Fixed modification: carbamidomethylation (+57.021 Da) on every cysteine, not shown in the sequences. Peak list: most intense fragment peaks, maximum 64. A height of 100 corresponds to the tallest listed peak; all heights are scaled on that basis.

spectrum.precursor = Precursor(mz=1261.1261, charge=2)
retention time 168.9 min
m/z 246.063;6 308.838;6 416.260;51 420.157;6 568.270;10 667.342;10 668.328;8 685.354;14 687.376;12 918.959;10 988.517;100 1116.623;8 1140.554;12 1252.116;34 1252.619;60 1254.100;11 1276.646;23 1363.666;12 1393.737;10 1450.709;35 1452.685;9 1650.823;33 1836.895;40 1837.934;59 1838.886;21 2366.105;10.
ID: EIGSQAVWSLSSCKPGFGVDQLR
Confidence: 90%
Theoretical neutral mass: 2520.2431 Da
Precursor error: -2.2 ppm
Protein: Anaphase-promoting complex subunit 10 (ANAPC10, Q9UM13)
Protein positions: 24-46
Organism: Homo sapiens
Neutral mass: 2520.238 Da
Order taken from the database: E1-V7, S9-L10, P15-F17, G18-D20, Q21-R23
Explained peaks: 416.260 = y3, 568.270 = b6-H2O, 667.342 = b7-H2O, 668.328 = b7-NH3, 685.354 = b7, 687.376 = y6, 918.959 = y16 2+, 988.517 = y9, 1116.623 = y10, 1140.554 = b11-H2O, 1252.116 = precursor-H2O 2+, 1252.619 = precursor-NH3 2+, 1276.646 = y11, 1363.666 = y12, 1450.709 = y13, 1650.823 = y15, 1836.895 = y16

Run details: Biological source: Homo sapiens. Peptides were produced with trypsin as the protease. Precursors were fragmented using HCD.